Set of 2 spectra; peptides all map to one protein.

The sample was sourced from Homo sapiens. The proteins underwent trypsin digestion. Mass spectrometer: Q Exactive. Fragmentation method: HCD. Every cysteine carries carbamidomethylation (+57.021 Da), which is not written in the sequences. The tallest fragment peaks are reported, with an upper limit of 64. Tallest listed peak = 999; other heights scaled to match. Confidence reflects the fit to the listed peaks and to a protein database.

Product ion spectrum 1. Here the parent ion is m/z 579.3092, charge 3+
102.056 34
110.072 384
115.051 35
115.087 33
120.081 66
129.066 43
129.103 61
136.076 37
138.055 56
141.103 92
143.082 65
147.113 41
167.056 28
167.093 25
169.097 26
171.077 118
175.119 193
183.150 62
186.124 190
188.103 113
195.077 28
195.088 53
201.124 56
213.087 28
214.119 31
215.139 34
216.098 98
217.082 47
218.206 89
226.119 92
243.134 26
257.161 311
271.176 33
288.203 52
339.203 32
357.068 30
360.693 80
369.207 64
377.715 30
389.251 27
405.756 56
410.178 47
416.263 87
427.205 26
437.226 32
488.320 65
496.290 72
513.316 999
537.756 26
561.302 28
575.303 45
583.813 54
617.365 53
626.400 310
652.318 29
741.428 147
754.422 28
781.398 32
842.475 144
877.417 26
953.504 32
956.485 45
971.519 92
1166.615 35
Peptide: NTGHK(gg)IETDLPQIR (99%)
Explained peaks: 175.119 y(1), 288.203 y(2), 416.263 y(3), 513.316 y(4), 257.161 y(4)^2+, 626.400 y(5), 741.428 y(6), 842.475 y(7), 971.519 y(8), 216.098 b(2), 410.178 b(4), 652.318 b(5), 781.398 b(13)^2+, 271.176 y(2)-17, 496.290 y(4)-17, 953.504 y(8)-18, 877.417 b(7)-17, 188.103 a(2), 167.093 GH-28 internal, 195.088 GH internal, 215.139 IE-28 internal, 217.082 TD internal, 226.119 PQ internal, 243.134 IE internal, 339.203 LPQ internal, 437.226 GHK(gg) internal, 102.056 Imm-E, 110.072 Imm-H

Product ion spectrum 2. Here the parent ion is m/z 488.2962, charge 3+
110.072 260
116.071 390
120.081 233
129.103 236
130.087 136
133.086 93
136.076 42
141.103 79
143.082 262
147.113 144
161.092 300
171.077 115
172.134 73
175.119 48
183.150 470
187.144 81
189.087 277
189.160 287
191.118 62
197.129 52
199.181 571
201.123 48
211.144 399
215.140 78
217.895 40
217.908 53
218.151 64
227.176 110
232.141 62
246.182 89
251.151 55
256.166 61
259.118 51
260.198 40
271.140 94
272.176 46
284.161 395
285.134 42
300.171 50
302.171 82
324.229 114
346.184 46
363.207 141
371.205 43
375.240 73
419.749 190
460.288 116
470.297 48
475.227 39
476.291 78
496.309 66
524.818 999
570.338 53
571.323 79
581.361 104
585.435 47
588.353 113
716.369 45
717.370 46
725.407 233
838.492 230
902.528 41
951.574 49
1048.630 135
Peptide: STLIPILHQK(gg)AK (99%)
Explained peaks: 147.113 y(1), 218.151 y(2), 460.288 y(3), 588.353 y(4), 725.407 y(5), 363.207 y(5)^2+, 838.492 y(6), 419.749 y(6)^2+, 951.574 y(7), 476.291 y(7)^2+, 1048.630 y(8), 524.818 y(8)^2+, 581.361 y(9)^2+, 189.087 b(2), 302.171 b(3), 129.103 y(1)-18, 130.087 y(1)-17, 201.123 y(2)-17, 570.338 y(4)-18, 571.323 y(4)-17, 171.077 b(2)-18, 284.161 b(3)-18, 161.092 a(2), 183.150 IP-28 internal, 187.144 TL-28 internal, 197.129 TL-18 internal, 199.181 LI-28 internal, 211.144 IP internal, 215.140 TL internal, 227.176 LI internal, 251.151 LH internal, 324.229 LIP internal, 371.205 QK(gg) internal, 110.072 Imm-H

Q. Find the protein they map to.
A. Sister chromatid cohesion protein PDS5 homolog A (PDS5A, Q29RF7).

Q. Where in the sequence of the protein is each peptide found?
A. NTGHKIETDLPQIR (704-717), STLIPILHQKAK (718-729).

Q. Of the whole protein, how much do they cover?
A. Sequence coverage is 2% (26 of 1337 residues).